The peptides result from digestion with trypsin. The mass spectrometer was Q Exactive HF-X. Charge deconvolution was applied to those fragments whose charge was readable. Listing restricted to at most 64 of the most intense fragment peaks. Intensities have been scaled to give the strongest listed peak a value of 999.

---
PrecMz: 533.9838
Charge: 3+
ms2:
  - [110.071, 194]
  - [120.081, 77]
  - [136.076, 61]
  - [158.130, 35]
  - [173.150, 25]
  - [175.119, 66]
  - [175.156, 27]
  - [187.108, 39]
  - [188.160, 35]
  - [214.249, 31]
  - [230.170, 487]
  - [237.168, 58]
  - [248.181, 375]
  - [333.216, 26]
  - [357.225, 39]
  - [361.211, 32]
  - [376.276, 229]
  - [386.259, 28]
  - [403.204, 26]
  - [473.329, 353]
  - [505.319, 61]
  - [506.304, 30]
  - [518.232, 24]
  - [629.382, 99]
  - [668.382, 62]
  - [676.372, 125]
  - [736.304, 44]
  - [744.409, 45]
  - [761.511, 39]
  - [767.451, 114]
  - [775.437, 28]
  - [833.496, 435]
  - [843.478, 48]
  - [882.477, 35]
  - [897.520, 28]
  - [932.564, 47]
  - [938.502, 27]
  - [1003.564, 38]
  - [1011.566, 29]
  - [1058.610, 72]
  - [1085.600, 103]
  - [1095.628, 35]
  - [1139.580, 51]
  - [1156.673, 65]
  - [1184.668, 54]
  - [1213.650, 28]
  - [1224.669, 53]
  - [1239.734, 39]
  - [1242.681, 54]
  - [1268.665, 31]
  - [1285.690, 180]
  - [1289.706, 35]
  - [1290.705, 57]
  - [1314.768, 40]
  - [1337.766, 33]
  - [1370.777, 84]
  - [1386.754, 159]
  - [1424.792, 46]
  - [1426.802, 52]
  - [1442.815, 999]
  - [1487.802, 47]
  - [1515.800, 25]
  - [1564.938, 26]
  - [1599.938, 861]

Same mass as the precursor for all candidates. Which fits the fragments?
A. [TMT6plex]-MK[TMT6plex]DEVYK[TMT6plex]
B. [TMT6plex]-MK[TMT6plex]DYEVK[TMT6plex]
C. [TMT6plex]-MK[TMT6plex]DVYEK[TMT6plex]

Chosen: C ([TMT6plex]-MK[TMT6plex]DVYEK[TMT6plex]).

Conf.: firm
Ion assignments: {"imm Y": 136.076, "tag ion": 230.170, "a1+": 333.216, "b1+": 361.211, "y1+": 376.276, "y2+": 505.319, "y3+": 668.382, "y4+": 767.451, "b3+": 833.496, "y5+": 882.477, "b4+": 932.564, "b5+": 1095.628, "b6+": 1224.669, "y6+": 1239.734, "precursor+": 1599.938}